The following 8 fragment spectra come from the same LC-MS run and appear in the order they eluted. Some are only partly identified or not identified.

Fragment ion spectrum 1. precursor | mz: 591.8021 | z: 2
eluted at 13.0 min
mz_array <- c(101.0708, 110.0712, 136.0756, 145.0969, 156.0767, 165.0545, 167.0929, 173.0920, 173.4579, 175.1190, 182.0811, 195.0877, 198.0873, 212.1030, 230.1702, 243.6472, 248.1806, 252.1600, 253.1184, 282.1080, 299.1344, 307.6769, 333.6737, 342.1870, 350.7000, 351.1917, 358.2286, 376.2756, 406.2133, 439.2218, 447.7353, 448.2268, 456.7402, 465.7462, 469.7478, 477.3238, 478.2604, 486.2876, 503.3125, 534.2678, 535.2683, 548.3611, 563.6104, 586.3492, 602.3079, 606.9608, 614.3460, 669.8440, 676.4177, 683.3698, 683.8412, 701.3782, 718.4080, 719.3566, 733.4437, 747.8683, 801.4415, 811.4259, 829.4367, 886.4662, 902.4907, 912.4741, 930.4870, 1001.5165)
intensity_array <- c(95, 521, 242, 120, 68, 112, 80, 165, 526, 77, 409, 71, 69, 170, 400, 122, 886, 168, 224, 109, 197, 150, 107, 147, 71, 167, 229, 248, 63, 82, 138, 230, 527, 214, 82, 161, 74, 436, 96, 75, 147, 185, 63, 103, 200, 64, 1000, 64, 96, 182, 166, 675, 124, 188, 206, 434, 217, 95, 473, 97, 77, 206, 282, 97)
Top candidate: (tmt)-QQQSQTAY [very strong]
PTMs: a TMT 6/10/11-plex tag on the N-terminus
Matched intensity: 40%
Cleavages seen: 7 of 7
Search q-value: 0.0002
Identified fragments:
* 614.3460 = b3
* 701.3782 = b4
* 829.4367 = b5
* 486.2876 = b2
* 182.0811 = y1
* 230.1702 = whole tag
* 930.4870 = b6
* 136.0756 = imm(Y)
* 358.2286 = b1
* 253.1184 = y2
* 801.4415 = a5
* 912.4741 = b6-H2O
* 683.3698 = b4-H2O
* 586.3492 = a3
* 1001.5165 = b7
* 811.4259 = b5-H2O
* 101.0708 = imm(Q)
* 902.4907 = a6

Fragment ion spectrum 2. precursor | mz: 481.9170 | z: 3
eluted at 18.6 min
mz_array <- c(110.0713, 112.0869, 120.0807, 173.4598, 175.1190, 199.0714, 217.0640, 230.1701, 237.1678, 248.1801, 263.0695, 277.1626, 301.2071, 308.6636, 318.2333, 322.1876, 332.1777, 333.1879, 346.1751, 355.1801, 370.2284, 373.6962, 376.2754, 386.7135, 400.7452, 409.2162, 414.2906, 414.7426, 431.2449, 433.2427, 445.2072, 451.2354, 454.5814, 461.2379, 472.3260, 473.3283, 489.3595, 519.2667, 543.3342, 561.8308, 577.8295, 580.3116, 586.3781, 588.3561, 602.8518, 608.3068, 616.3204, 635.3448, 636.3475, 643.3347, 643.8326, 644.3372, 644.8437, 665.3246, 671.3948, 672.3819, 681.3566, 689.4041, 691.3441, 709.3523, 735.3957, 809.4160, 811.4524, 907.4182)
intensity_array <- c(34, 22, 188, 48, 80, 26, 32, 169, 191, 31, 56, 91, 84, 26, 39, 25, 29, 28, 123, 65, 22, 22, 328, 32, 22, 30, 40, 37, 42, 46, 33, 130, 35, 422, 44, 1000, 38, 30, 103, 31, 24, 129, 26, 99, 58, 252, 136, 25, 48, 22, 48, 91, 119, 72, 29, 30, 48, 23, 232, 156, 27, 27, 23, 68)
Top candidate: (tmt)-AC(cam)FTM(ox)DPK(tmt) [very strong]
PTMs: a TMT 6/10/11-plex tag on the N-terminus, carbamidomethylation on C2, oxidation on M5 and a TMT 6/10/11-plex tag on K8
Matched intensity: 62%
Cleavages seen: 7 of 7
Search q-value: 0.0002
Identified fragments:
* 473.3283 = y2
* 461.2379 = b2
* 376.2754 = y1
* 608.3068 = b3
* 691.3441 = b4-H2O
* 237.1678 = y2++
* 120.0807 = imm(F)
* 230.1701 = whole tag
* 709.3523 = b4
* 580.3116 = a3
* 588.3561 = y3
* 301.2071 = b1
* 907.4182 = b6-CH4SO
* 263.0695 = internal M(ox)D
* 681.3566 = a4
* 433.2427 = a2
* 671.3948 = y4-CH4SO
* 735.3957 = y4
Probable co-eluting peptide: (tmt)-ALEERPWASR [z=3] - y1 175.1190, y3 333.1879, b2 414.2906, y4 519.2667, b3 543.3342, y5 616.3204

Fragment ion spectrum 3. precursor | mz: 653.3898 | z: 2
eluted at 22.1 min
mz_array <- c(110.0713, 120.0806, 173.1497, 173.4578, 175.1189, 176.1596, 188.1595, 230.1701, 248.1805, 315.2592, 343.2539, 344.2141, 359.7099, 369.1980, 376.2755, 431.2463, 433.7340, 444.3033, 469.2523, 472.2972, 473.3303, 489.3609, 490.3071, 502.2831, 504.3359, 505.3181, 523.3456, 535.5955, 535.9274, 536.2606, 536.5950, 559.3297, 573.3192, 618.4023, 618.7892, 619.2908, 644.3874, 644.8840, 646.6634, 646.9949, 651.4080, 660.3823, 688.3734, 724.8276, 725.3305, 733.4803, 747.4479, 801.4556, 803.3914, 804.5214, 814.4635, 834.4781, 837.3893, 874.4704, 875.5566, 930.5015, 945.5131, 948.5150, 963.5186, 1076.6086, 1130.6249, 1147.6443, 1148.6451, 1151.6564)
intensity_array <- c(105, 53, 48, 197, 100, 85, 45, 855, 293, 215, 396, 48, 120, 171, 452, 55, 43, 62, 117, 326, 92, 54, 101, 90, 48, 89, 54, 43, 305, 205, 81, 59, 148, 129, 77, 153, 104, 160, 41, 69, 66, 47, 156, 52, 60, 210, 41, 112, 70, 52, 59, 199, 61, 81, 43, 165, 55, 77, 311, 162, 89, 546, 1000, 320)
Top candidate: (tmt)-IESELEK(tmt) [weak] or (tmt)-LESEIEK(tmt) [weak]
I/L variants: identical fragment masses.
Identified fragments for the leading candidate:
* 230.1701 = whole tag
* 376.2755 = y1
* 343.2539 = b1
* 472.2972 = b2
* 963.5186 = y6
* 315.2592 = a1
* 834.4781 = y5
* 930.5015 = b6
* 644.8840 = parent-H2O++ isotope
* 688.3734 = b4
* 618.4023 = y3
* 801.4556 = b5
* 644.3874 = parent-H2O++
* 505.3181 = y2
* 444.3033 = a2
* 559.3297 = b3
* 945.5131 = y6-H2O
* 747.4479 = y4

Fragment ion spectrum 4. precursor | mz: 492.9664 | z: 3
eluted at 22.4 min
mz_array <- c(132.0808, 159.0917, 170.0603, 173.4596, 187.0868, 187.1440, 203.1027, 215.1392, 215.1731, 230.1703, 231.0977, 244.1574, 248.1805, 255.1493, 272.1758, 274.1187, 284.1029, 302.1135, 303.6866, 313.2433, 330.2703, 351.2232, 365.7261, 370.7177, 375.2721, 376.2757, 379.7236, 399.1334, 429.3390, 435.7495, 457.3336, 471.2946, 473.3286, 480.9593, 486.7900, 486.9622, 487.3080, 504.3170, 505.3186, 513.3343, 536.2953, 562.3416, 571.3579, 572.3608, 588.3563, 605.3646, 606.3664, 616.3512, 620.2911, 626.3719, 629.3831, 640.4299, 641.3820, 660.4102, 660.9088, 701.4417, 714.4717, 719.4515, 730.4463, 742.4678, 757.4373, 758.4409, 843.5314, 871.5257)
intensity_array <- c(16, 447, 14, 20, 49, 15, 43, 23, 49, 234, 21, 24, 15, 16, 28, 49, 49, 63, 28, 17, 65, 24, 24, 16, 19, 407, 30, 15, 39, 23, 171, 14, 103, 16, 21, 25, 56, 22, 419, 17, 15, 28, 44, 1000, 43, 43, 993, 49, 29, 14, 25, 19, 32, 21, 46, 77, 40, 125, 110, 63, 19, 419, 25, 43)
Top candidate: (ac)-MK(tmt)NLLTEK(tmt) [strong]
PTMs: acetylation on the N-terminus, a TMT 6/10/11-plex tag on K2 and a TMT 6/10/11-plex tag on K8
Matched intensity: 53%
Cleavages seen: 4 of 7
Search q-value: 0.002
Identified fragments:
* 606.3664 = y3
* 505.3186 = y2
* 758.4409 = b4
* 376.2757 = y1
* 230.1703 = whole tag
* 719.4515 = y4
* 730.4463 = a4
* 701.4417 = y4-H2O
* 487.3080 = y2-H2O
* 588.3563 = y3-H2O
* 203.1027 = internal TE-CO
* 871.5257 = b5
* 379.7236 = b4++
* 303.6866 = y3++
* 486.9622 = parent-H2O+++
* 843.5314 = a5
* 351.2232 = y4-H2O++
* 244.1574 = y2-H2O++
* 215.1392 = internal LT
* 231.0977 = internal TE
* 486.7900 = b6++
* 370.7177 = b4-H2O++
* 187.1440 = internal LT-CO

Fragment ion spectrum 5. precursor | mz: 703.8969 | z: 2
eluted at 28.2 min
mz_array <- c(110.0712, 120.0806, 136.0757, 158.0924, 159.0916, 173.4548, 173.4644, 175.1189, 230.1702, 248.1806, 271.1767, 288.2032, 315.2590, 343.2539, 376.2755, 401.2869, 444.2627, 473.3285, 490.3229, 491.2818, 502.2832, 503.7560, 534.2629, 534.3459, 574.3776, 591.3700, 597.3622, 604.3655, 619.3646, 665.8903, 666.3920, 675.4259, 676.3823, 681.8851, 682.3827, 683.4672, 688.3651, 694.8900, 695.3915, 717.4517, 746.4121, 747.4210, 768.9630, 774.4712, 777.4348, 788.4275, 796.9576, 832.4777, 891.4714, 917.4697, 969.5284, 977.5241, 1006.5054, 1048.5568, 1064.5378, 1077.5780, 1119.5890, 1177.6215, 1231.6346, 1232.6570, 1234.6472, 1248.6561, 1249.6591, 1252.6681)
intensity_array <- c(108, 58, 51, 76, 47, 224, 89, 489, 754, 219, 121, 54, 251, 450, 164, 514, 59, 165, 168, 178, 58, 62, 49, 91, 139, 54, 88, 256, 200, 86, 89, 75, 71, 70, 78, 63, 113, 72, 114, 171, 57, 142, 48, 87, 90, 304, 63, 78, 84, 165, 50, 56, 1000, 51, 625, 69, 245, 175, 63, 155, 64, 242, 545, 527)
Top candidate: (tmt)-IFEGTNDILR [very strong]
PTMs: a TMT 6/10/11-plex tag on the N-terminus
Matched intensity: 53%
Cleavages seen: 9 of 9
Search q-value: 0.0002
Identified fragments:
* 1006.5054 = b7
* 230.1702 = whole tag
* 1064.5378 = y9
* 401.2869 = y3
* 175.1189 = y1
* 343.2539 = b1
* 788.4275 = y7
* 315.2590 = a1
* 1119.5890 = b8
* 619.3646 = b3
* 490.3229 = b2
* 917.4697 = y8
* 271.1767 = y2-NH3
* 695.3915 = parent-H2O++ isotope
* 777.4348 = b5
* 891.4714 = b6
* 158.0924 = y1-NH3
* 694.8900 = parent-H2O++
* 676.3823 = b4
* 120.0806 = imm(F)
* 288.2032 = y2
* 591.3700 = a3

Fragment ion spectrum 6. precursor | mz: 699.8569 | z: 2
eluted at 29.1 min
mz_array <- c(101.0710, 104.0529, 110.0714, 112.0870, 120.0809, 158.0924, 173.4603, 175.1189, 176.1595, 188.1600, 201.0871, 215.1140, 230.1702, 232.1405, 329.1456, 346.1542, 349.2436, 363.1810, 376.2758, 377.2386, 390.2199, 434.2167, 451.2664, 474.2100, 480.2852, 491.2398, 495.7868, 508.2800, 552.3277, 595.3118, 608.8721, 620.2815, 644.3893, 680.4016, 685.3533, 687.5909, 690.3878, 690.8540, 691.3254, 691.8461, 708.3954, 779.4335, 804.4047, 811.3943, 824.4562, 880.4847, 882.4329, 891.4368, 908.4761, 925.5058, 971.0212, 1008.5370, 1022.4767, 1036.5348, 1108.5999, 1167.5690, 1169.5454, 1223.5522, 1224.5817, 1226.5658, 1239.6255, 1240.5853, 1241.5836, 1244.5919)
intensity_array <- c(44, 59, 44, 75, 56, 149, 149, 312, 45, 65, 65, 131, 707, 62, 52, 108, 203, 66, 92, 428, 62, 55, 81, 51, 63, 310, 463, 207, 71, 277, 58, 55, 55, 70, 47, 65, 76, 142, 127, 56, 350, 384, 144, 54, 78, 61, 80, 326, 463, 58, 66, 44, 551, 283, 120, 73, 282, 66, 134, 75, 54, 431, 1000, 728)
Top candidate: (tmt)-FMSIAEQMGR [very strong]
PTMs: a TMT 6/10/11-plex tag on the N-terminus
Matched intensity: 59%
Cleavages seen: 9 of 9
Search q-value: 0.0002
Identified fragments:
* 230.1702 = whole tag
* 1022.4767 = y9
* 908.4761 = b6
* 377.2386 = b1
* 779.4335 = b5
* 708.3954 = b4
* 891.4368 = y8
* 175.1189 = y1
* 491.2398 = y4
* 1036.5348 = b7
* 595.3118 = b3
* 508.2800 = b2
* 349.2436 = a1
* 158.0924 = y1-NH3
* 804.4047 = y7
* 690.8540 = parent-H2O++
* 215.1140 = y2-NH3
* 691.3254 = y6
* 346.1542 = y3-NH3
* 690.3878 = b4-H2O
* 112.0870 = imm(R-NH3)
* 1167.5690 = b8
* 680.4016 = a4
* 363.1810 = y3
* 201.0871 = internal AE
* 480.2852 = a2
* 232.1405 = y2
* 880.4847 = a6
* 104.0529 = imm(M)
* 120.0809 = imm(F)
* 620.2815 = y5
* 329.1456 = internal AEQ
* 474.2100 = y4-NH3
* 1008.5370 = a7
* 101.0710 = imm(Q)

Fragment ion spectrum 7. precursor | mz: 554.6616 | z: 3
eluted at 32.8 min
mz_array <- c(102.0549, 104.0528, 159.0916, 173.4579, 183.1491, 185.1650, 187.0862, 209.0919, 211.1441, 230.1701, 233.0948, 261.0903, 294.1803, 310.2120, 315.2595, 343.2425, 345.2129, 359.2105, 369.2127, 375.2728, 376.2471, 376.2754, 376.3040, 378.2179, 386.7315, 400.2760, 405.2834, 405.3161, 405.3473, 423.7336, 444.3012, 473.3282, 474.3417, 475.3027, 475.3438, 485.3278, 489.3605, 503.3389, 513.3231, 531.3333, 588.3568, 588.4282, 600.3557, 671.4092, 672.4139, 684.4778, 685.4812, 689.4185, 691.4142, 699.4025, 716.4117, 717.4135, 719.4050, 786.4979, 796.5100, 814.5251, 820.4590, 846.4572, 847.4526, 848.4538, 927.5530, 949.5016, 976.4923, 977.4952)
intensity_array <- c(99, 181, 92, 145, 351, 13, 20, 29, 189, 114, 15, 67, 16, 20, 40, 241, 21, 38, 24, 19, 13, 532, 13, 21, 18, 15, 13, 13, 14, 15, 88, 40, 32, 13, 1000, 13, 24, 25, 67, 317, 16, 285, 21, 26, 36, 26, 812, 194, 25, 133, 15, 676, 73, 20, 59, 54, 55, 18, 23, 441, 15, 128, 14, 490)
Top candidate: (tmt)-ITSWMEPIVK(tmt) [very strong]
PTMs: a TMT 6/10/11-plex tag on the N-terminus and a TMT 6/10/11-plex tag on K10
Matched intensity: 88%
Cleavages seen: 8 of 9
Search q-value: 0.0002
Identified fragments:
* 475.3438 = y2
* 685.4812 = y4
* 717.4135 = b4
* 376.2754 = y1
* 977.4952 = b6
* 848.4538 = b5
* 183.1491 = internal PI-CO
* 531.3333 = b3
* 588.4282 = y3
* 343.2425 = y4++
* 689.4185 = a4
* 211.1441 = internal PI
* 104.0528 = imm(M)
* 699.4025 = b4-H2O
* 949.5016 = a6
* 230.1701 = whole tag
* 102.0549 = imm(E)
* 159.0916 = imm(W)
* 444.3012 = b2
* 513.3231 = b3-H2O
* 261.0903 = internal ME
* 796.5100 = y5-H2O
* 820.4590 = a5
* 814.5251 = y5
* 315.2595 = a1
* 503.3389 = a3
* 310.2120 = internal PIV
* 233.0948 = internal ME-CO
* 927.5530 = y6-H2O

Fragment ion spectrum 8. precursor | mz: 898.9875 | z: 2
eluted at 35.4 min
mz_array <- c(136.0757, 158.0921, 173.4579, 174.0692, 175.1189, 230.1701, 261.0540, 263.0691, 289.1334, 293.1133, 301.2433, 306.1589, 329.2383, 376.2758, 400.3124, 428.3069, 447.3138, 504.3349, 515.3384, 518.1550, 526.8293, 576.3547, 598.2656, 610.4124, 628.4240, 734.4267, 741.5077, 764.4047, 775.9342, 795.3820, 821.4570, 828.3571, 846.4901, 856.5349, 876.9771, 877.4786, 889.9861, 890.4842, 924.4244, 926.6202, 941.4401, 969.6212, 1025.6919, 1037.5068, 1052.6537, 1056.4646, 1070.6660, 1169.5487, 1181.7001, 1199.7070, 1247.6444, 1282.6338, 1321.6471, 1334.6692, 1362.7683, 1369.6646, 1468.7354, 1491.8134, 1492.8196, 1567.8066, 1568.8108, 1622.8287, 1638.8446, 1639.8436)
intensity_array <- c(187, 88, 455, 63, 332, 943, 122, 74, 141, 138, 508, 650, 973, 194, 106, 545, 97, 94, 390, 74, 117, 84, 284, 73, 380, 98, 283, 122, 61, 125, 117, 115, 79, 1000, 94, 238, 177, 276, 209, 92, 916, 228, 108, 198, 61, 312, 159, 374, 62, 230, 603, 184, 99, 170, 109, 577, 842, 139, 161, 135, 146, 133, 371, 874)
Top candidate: (tmt)-VVSLLDLTEYEMR [very strong]
PTMs: a TMT 6/10/11-plex tag on the N-terminus
Matched intensity: 69%
Cleavages seen: 12 of 12
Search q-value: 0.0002
Identified fragments:
* 856.5349 = b6
* 329.2383 = b1
* 230.1701 = whole tag
* 941.4401 = y7
* 1468.7354 = y12
* 306.1589 = y2
* 1369.6646 = y11
* 428.3069 = b2
* 301.2433 = a1
* 515.3384 = b3
* 628.4240 = b4
* 1169.5487 = y9
* 175.1189 = y1
* 1056.4646 = y8
* 598.2656 = y4
* 741.5077 = b5
* 890.4842 = parent-H2O++ isotope
* 1199.7070 = b9
* 969.6212 = b7
* 136.0757 = imm(Y)
* 1282.6338 = y10
* 889.9861 = parent-H2O++
* 1492.8196 = b11 isotope
* 1070.6660 = b8
* 289.1334 = y2-NH3
* 1491.8134 = b11
* 293.1133 = internal EY
* 828.3571 = y6
* 1362.7683 = b10
* 400.3124 = a2
* 158.0921 = y1-NH3
* 610.4124 = b4-H2O
* 1181.7001 = b9-H2O
* 1052.6537 = b8-H2O

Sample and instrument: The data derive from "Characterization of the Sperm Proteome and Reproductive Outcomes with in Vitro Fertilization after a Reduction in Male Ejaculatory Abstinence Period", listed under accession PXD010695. This one is from Homo sapiens. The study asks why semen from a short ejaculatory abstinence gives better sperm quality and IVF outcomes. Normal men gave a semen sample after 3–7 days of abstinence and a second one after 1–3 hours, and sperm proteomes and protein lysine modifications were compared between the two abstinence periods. Recorded for this sample: material: sperm from semen; clinical group: normal. The enzyme used for digestion was trypsin. Instrument: Orbitrap Fusion; fragmentation: HCD.